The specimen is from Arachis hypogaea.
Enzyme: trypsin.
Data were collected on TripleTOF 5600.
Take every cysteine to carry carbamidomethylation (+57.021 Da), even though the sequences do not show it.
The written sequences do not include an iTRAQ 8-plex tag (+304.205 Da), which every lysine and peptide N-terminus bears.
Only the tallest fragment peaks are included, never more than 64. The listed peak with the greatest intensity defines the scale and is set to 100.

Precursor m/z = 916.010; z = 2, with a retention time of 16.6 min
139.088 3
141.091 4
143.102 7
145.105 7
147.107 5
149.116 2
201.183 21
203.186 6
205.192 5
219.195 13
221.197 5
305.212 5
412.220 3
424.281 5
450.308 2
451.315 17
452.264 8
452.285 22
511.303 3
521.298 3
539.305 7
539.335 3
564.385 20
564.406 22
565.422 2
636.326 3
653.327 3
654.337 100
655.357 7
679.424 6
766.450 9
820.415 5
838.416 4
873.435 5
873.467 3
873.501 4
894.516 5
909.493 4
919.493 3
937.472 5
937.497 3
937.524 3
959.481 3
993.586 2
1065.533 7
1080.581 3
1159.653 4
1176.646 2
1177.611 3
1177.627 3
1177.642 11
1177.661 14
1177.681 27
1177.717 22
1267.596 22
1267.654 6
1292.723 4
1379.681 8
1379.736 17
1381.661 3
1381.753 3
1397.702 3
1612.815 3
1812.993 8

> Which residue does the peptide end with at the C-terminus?
K = lysine.

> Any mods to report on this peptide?
No modification to report.

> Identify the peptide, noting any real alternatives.
FSDPSVQSDIK
Probability: 0.99

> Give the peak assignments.
305.212 = tag ion, 412.220 = int. PSVQ, 424.281 = a_1, 451.315 = y_1, 452.285 = b_1, 521.298 = b_2-H2O, 539.305 = b_2, 564.406 = y_2, 636.326 = b_3-H2O, 654.337 = b_3, 679.424 = y_3, 766.450 = y_4, 820.415 = b_5-H2O, 838.416 = b_5, 894.516 = y_5, 909.493 = a_6, 919.493 = b_6-H2O, 937.497 = b_6, 993.586 = y_6, 1065.533 = b_7, 1159.653 = y_8-H2O, 1177.681 = y_8, 1267.596 = b_9, 1292.723 = y_9, 1379.736 = y_10

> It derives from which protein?
Heat shock cognate 70 kDa protein (Ahy_B06g081994, A0A444YMG7), residues 34 to 44.

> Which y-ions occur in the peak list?
y1, y2, y3, y4, y5, y6, y8, y9 and y10.